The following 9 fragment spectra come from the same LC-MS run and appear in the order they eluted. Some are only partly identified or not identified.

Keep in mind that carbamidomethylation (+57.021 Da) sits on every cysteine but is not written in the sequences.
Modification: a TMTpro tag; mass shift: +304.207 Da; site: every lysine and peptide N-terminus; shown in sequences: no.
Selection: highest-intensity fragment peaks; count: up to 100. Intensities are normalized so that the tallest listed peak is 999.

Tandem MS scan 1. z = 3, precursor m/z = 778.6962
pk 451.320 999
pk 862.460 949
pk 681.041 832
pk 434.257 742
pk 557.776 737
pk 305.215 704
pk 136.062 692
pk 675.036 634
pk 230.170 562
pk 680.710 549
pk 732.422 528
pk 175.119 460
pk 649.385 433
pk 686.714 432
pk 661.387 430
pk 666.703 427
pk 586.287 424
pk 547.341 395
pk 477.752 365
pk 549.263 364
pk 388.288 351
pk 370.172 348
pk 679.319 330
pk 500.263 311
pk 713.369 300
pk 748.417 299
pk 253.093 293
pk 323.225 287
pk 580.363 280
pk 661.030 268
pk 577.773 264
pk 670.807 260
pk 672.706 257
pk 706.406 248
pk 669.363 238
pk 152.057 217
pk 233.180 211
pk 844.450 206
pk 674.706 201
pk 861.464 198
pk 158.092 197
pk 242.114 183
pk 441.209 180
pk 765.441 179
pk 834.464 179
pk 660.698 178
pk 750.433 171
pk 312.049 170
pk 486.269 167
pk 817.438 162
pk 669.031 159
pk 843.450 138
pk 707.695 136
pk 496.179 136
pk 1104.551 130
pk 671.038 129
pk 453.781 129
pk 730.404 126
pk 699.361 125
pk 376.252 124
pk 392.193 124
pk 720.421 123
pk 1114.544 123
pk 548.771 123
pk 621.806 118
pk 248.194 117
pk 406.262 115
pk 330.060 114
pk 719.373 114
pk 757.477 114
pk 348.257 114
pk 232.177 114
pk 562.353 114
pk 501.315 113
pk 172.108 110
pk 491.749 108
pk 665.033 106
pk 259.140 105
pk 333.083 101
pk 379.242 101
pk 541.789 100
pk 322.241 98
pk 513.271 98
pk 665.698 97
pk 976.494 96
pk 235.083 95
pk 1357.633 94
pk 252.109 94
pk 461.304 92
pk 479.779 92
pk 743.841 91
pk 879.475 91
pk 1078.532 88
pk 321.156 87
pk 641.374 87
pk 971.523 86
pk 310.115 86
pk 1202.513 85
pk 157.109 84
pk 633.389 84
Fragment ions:
  451.320 y1
  580.363 y2
  434.257 b1
  547.341 b2
  661.387 b3
  748.417 b4
  862.460 b5
  500.263 b6^2
  1114.544 b7
  557.776 b7^2
  586.287 b8^2
  621.806 b9^2
  1357.633 b10
  679.319 b10^2
  743.841 b11^2
  562.353 y2-18
  649.385 y3-98
  750.433 y4-98
  879.475 y5-98
  730.404 b4-18
  844.450 b5-18
  491.749 b6-17^2
  548.771 b7-18^2
  549.263 b7-17^2
  577.773 b8-17^2
  670.807 b10-17^2
  406.262 a1
  633.389 a3
  720.421 a4
  834.464 a5
  310.115 int. HDG
  305.215 whole tag
Peptide: ELNSNHDGADETS(+79.97)EK (95%)
Chemical formula: C80[13C]14H151N22[15N]4O40P; Theoretical neutral mass: 2333.0670 Da; Mass error: -0.1 ppm; Order taken from the database: T12-S13

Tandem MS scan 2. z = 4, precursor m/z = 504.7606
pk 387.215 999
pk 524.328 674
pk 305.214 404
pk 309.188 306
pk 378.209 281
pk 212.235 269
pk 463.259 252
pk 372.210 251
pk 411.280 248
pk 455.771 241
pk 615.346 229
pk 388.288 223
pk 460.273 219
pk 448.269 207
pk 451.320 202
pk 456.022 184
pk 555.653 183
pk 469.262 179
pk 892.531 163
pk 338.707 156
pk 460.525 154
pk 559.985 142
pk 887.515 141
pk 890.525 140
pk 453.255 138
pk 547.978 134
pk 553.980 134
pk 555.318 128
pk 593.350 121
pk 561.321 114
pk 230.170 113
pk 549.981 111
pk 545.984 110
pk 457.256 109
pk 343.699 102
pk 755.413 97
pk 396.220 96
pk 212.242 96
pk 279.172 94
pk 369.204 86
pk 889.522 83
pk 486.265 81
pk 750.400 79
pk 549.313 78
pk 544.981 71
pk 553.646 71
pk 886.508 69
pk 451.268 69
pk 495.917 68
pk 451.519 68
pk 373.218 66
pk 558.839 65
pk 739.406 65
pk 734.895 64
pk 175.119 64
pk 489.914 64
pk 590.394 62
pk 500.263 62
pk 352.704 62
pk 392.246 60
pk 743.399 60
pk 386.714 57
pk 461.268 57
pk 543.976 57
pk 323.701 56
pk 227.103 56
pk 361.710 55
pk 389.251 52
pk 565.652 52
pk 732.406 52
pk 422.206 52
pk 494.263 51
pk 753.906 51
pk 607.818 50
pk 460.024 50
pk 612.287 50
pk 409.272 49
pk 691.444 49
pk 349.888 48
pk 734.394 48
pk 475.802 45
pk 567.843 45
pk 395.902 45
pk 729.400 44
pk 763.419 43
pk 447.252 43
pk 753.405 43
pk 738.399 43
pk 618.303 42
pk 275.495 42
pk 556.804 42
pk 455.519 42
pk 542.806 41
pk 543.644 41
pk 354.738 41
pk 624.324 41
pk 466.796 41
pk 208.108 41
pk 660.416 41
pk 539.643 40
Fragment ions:
  451.320 y1
  354.738 y3^2
  411.280 y4^2
  475.802 y5^2
  524.328 y6^2
  349.888 y6^3
  729.400 y9^2
  392.246 b1
  590.394 y2-17
  691.444 y3-17
  466.796 y5-18^2
  558.839 y7-98^2
  461.268 b2-98
  309.188 b3-98^2
  352.704 b4-98^2
  500.263 p-18^4
  305.214 whole tag
Peptide: SS(+79.97)RSS(+79.97)PELTRK (85%) / SSRS(+79.97)S(+79.97)PELTRK (5%) / S(+79.97)SRSS(+79.97)PELTRK (5%)
Positional isomers that this scan does not fully resolve.
Chemical formula: C66[13C]14H142N20[15N]4O31P2; Theoretical neutral mass: 2015.0099 Da; Mass error: +1.7 ppm; Order taken from the database: R3-S5, T9-R10

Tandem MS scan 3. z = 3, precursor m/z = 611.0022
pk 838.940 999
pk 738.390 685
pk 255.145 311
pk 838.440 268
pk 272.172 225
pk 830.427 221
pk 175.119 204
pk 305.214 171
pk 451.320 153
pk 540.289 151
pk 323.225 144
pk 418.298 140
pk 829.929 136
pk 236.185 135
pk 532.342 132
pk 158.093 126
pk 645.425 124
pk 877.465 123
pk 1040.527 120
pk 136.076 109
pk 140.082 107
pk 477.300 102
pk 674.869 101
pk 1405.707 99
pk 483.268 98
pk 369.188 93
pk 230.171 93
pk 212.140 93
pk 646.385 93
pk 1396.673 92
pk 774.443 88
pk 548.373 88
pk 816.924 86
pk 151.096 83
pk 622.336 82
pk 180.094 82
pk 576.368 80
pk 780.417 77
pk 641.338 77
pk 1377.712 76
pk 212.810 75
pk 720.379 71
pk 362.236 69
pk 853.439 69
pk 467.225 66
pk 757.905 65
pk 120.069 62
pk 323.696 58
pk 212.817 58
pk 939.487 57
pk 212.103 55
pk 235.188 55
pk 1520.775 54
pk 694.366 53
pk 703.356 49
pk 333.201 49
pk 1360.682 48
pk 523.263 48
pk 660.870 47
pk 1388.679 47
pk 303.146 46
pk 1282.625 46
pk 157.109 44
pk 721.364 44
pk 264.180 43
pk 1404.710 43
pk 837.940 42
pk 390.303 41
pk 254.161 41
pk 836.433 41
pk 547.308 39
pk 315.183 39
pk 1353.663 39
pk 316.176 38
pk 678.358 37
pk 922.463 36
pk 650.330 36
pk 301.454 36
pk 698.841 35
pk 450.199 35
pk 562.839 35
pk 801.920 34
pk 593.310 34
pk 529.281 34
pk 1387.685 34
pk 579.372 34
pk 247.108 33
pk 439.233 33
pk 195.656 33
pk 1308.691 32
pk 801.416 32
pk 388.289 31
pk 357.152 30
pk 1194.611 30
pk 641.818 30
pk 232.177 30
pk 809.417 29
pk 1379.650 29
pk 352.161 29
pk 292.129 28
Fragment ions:
  175.119 y1
  272.172 y2
  483.268 y4
  540.289 y5
  641.338 y6
  738.390 y7
  529.281 y9^2
  593.310 y10^2
  650.330 y11^2
  418.298 b1
  532.342 b2
  646.385 b3
  774.443 b4
  547.308 b6^2
  674.869 b9^2
  780.417 b11^2
  157.109 y1-18
  158.093 y1-17
  254.161 y2-18
  255.145 y2-17
  369.188 y3-17
  523.263 y5-17
  720.379 y7-18
  721.364 y7-17
  877.465 y8-17
  439.233 y8-17^2
  1040.527 y9-17
  1282.625 y11-17
  641.818 y11-17^2
  1396.673 y12-17
  698.841 y12-17^2
  390.303 a1
  357.152 int. NNQ
  467.225 int. PTGPN
  136.076 immonium Y
  305.214 whole tag
Peptide: LNNQYRPTGPNPR (99%)
Chemical formula: C73[13C]7H128N24[15N]2O23; Theoretical neutral mass: 1829.9821 Da; Mass error: +1.4 ppm; Order taken from the database: Y5-R6, P10-N11

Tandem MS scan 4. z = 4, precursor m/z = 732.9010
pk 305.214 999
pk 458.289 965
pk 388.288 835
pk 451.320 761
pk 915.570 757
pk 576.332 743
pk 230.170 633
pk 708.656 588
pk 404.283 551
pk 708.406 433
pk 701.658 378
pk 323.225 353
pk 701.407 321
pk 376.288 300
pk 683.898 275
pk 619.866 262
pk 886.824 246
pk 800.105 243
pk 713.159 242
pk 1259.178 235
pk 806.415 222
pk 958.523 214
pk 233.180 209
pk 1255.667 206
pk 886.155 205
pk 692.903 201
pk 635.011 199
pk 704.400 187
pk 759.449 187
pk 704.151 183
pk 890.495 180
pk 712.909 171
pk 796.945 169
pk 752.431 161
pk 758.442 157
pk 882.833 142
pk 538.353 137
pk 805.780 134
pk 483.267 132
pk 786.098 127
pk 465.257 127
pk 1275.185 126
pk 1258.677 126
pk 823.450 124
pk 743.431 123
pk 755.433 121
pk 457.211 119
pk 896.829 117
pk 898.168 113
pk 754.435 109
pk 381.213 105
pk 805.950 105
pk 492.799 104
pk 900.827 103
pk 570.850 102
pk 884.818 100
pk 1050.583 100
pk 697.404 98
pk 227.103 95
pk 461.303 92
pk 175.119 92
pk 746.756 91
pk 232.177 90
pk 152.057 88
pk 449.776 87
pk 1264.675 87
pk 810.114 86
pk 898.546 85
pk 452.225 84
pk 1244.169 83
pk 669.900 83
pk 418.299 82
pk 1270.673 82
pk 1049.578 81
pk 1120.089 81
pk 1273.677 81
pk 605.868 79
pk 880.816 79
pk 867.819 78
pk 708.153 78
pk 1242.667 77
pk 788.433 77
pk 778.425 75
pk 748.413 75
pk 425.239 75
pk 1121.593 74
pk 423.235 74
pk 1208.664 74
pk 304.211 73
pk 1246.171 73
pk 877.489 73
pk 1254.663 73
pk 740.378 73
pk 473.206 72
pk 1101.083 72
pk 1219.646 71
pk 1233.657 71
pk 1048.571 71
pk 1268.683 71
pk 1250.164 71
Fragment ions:
  451.320 y1
  304.211 y2^2
  915.570 y5
  458.289 y5^2
  404.283 b1
  461.303 b2
  576.332 b3
  806.415 b5
  619.866 b6^2
  898.546 y5-17
  449.776 y5-17^2
  492.799 y6-98^2
  570.850 y7-98^2
  683.898 y9-98^2
  748.413 y10-98^2
  796.945 y11-98^2
  958.523 b12-98^2
  376.288 a1
  778.425 a5
  465.257 int. PPNR
  305.214 whole tag
Peptide: VGDTEKPEPERS(+79.97)PPNRK (99%)
Chemical formula: C105[13C]21H210N29[15N]6O41P; Theoretical neutral mass: 2927.5688 Da; Mass error: +2.1 ppm; Order taken from the database: T4-E5, P7-S12, P13-N15

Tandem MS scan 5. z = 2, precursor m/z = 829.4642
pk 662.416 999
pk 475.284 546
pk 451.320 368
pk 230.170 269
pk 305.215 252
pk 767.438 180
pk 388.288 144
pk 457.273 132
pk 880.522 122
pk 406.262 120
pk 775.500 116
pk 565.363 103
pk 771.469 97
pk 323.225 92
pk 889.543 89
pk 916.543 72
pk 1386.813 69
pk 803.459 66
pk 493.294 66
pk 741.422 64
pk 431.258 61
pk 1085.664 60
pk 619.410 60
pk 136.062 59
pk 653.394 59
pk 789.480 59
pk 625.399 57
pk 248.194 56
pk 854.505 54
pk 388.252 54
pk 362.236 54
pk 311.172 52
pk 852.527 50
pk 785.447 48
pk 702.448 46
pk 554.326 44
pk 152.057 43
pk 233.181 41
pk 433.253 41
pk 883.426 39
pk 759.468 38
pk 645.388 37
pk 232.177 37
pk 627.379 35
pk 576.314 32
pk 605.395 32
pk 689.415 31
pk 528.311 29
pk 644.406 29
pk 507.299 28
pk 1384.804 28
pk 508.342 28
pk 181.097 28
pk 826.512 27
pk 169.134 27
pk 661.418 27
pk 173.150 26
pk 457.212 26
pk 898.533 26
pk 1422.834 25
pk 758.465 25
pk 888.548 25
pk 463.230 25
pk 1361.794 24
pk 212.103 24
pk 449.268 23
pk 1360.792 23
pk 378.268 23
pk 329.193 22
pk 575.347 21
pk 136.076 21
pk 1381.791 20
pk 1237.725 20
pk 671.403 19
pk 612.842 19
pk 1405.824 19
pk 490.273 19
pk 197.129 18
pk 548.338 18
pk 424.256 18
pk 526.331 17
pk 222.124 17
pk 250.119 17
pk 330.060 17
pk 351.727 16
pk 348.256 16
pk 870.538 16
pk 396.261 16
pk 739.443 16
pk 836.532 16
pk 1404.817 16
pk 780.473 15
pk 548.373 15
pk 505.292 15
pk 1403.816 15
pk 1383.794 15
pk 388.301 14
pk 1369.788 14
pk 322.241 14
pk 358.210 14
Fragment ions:
  451.320 y1
  565.363 y2
  662.416 y3
  775.500 y4
  388.252 y4^2
  889.543 y5
  1085.664 y7
  406.262 b1
  883.426 b5
  548.338 y2-17
  644.406 y3-18
  645.388 y3-17
  475.284 b2-98
  671.403 b4-98
  785.447 b5-98
  898.533 b6-98
  378.268 a1
  780.473 p-98^2
  169.134 int. PV-28
  197.129 int. PV
  212.103 int. PN
  311.172 int. PVN
  424.256 int. PVNL
  305.215 whole tag
Peptide: TS(+79.97)PVNLPNK (99%)
Chemical formula: C58[13C]14H123N14[15N]4O23P; Theoretical neutral mass: 1656.9097 Da; Mass error: +2.5 ppm; Order taken from the database: P3-V4

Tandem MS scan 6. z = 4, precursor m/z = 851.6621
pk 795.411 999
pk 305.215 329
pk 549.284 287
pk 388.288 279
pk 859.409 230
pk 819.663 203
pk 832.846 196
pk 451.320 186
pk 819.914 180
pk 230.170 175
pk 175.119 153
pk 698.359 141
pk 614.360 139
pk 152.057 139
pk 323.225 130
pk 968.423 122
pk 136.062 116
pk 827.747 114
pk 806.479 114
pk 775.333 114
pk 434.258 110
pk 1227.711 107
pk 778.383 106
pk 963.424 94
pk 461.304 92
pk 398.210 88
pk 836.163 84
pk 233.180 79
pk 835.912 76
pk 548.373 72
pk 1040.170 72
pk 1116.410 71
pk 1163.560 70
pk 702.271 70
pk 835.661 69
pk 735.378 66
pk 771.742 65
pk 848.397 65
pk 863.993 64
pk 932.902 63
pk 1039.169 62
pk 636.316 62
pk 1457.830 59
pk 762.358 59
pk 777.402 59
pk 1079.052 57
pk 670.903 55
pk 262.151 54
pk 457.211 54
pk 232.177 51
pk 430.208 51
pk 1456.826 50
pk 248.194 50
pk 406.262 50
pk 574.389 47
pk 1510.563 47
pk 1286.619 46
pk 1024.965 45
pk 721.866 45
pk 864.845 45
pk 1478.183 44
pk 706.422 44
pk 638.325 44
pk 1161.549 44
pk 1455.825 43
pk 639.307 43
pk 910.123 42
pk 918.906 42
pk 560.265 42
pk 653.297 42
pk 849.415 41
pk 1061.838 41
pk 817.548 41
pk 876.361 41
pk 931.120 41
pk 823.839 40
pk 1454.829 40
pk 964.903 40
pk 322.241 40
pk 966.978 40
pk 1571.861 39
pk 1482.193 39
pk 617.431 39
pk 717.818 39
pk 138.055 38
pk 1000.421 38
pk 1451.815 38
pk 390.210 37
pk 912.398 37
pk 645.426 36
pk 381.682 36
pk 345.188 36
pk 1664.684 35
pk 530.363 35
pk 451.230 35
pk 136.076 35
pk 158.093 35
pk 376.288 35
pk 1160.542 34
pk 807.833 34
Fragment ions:
  175.119 y1
  262.151 y2
  762.358 y6
  381.682 y6^2
  859.409 y7
  430.208 y7^2
  434.258 b1
  549.284 b2
  636.316 b3
  912.398 b5
  864.845 b12^2
  964.903 b14^2
  1000.421 b15^2
  158.093 y1-17
  345.188 y3-64
  698.359 y6-64
  795.411 y7-64
  398.210 y7-64^2
  1227.711 y8-64
  1457.830 y10-18
  848.397 b5-64
  963.424 b6-64
  1664.684 b12-64
  406.262 a1
  835.661 p-64^4
  305.215 whole tag
  835.912 p-64^4 13C
  836.163 p-64^4 13C2
Peptide: EDSM(+15.99)EDRGEEDDSLAIKPPQQM(+15.99)SR (90%)
Chemical formula: C126[13C]14H229N35[15N]4O54S2; Theoretical neutral mass: 3402.6165 Da; Mass error: +0.8 ppm; Order taken from the database: M4-E5, D6-D12, S13-L14, I16-K17, P19-M22

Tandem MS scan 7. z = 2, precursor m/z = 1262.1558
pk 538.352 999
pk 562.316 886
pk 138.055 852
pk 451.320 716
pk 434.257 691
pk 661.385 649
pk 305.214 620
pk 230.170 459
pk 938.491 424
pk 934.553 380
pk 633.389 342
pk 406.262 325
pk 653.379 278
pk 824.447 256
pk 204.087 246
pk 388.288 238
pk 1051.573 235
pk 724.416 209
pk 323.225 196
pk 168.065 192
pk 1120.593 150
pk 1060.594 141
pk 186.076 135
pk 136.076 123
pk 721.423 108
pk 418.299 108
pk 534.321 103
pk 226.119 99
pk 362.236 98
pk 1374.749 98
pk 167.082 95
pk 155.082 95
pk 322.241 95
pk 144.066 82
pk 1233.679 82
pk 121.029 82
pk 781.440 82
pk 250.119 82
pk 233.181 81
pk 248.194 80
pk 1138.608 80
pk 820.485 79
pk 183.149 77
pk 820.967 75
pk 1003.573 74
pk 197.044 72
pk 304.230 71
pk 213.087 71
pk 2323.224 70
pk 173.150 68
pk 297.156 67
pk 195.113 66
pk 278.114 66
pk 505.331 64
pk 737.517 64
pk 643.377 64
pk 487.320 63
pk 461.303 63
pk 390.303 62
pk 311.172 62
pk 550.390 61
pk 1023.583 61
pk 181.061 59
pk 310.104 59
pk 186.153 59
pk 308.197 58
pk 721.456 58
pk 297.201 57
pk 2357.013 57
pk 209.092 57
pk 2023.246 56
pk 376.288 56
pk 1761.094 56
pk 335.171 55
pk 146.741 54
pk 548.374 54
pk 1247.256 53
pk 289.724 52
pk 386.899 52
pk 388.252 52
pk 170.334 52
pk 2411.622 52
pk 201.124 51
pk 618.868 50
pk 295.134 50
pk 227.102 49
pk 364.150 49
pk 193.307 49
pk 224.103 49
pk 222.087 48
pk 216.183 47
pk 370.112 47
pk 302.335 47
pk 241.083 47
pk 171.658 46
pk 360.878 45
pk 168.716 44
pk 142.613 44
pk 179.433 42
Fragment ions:
  451.320 y1
  538.352 y2
  653.379 y3
  724.416 y4
  934.553 y6
  434.257 b1
  562.316 b2
  661.385 b3
  824.447 b4
  938.491 b5
  1051.573 b6
  1138.608 b7
  1003.573 y7-98
  1060.594 y8-98
  1374.749 y11-98
  643.377 b3-18
  1120.593 b7-18
  1233.679 b8-18
  406.262 a1
  534.321 a2
  633.389 a3
  1023.583 a6
  201.124 int. IS
  250.119 int. YN-28
  278.114 int. YN
  136.076 immonium Y
  305.214 whole tag
Peptide: EQVYNISINGS(+79.97)PLADSK (99%)
Chemical formula: C95[13C]14H178N23[15N]4O38P; Theoretical neutral mass: 2522.2915 Da; Mass error: +2.2 ppm; Order taken from the database: I8-S11, P12-L13

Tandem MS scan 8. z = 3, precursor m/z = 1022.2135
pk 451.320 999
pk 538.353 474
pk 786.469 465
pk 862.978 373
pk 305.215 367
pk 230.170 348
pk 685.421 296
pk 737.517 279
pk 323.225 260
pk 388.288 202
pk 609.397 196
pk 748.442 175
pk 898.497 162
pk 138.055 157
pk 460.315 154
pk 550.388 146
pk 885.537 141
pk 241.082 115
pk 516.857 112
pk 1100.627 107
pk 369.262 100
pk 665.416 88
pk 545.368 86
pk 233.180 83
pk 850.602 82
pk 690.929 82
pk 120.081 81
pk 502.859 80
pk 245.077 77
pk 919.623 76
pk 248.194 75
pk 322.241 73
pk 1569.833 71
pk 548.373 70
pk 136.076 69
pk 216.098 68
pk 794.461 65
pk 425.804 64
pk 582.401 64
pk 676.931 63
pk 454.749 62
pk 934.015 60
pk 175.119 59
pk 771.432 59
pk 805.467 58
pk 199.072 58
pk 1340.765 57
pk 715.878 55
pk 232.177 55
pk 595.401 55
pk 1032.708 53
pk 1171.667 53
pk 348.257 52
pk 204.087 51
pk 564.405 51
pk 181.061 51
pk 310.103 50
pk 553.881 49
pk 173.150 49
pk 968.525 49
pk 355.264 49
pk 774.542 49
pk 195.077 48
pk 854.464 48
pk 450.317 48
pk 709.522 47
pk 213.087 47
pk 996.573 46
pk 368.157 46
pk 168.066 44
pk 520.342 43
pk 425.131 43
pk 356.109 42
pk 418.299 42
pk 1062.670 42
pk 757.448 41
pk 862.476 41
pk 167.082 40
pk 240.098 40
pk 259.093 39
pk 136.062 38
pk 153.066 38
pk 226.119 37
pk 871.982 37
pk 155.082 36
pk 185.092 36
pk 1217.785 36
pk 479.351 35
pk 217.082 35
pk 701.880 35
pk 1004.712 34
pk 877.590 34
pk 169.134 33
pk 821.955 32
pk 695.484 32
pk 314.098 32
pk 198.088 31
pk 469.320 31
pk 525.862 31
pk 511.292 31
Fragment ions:
  451.320 y1
  538.353 y2
  685.421 y3
  786.469 y4
  885.537 y5
  1100.627 y7
  1171.667 y8
  737.517 b1
  369.262 b1^2
  850.602 b2
  425.804 b2^2
  520.342 y2-18
  996.573 y6-17
  919.623 b3-98
  460.315 b3-98^2
  1032.708 b4-98
  516.857 b4-98^2
  545.368 b5-98^2
  1217.785 b6-98
  609.397 b6-98^2
  690.929 b7-98^2
  748.442 b8-98^2
  805.467 b9-98^2
  862.978 b10-98^2
  898.497 b11-98^2
  934.015 b12-98^2
  709.522 a1
  198.088 int. SQ-18
  216.098 int. SQ
  120.081 immonium F
  136.076 immonium Y
  305.215 whole tag
Peptide: KLS(+79.97)IGQYDNDAASQVTFSK (99%)
Chemical formula: C114[13C]21H218N27[15N]6O44P; Theoretical neutral mass: 3063.6100 Da; Mass error: +2.8 ppm; Order taken from the database: S3-A11, S13-Q14

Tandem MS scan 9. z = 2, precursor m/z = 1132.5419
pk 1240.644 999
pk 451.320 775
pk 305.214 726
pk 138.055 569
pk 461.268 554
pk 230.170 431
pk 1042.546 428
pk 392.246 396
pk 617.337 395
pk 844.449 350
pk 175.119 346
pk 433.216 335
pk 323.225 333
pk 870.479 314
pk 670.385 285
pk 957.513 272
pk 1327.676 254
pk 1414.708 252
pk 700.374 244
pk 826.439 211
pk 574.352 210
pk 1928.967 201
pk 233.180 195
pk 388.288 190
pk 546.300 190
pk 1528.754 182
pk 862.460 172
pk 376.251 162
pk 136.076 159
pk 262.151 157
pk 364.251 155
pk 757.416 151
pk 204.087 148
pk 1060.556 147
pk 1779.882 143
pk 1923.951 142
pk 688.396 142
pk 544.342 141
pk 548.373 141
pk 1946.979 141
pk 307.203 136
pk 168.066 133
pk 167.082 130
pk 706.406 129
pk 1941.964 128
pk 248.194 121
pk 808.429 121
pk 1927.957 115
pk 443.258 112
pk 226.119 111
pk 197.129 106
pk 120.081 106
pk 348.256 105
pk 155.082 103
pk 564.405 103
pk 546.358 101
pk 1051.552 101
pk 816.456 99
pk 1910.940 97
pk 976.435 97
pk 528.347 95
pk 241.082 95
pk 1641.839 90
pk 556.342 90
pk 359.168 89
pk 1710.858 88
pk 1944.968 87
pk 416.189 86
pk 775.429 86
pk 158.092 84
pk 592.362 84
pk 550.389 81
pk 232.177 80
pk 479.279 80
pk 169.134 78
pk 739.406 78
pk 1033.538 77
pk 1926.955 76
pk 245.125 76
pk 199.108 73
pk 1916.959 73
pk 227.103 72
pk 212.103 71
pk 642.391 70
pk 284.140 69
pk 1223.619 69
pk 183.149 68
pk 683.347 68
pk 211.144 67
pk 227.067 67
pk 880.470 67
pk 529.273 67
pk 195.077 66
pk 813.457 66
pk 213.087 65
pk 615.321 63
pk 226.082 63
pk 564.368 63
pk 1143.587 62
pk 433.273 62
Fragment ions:
  175.119 y1
  262.151 y2
  433.216 y4
  546.300 y5
  617.337 y6
  392.246 b1
  479.279 b2
  592.362 b3
  706.406 b4
  880.470 b6
  158.092 y1-17
  245.125 y2-17
  359.168 y3-17
  416.189 y4-17
  529.273 y5-17
  700.374 y7-64
  813.457 y8-64
  870.479 y9-64
  461.268 b2-18
  574.352 b3-18
  688.396 b4-18
  775.429 b5-18
  862.460 b6-18
  364.251 a1
  564.368 a3
  305.214 whole tag
Peptide: SSLNSSPWS(+79.97)GLM(+15.99)ALGNSR (55%) / SSLNSS(+79.97)PWSGLM(+15.99)ALGNSR (20%) / SSLNS(+79.97)SPWSGLM(+15.99)ALGNSR (20%)
Positional isomers that this scan does not fully resolve.

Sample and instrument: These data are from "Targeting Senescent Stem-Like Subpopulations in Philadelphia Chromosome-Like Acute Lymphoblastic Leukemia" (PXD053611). The sample material stems from Mus musculus. Sample details: run type: fraction series; material: leukemia cells from xenograft; health: CRLF2-rearranged Ph-like B-cell acute lymphoblastic leukemia; treatment: ruxolitinib in vivo; extract: TiO2 phosphopeptide enrichment; mixed channels: ruxolitinib 0, 3, 7, 28, 56 days in two xenograft models; fraction: 20. Digestion of the proteins employed trypsin. Spectra were recorded on Q Exactive HF using HCD fragmentation.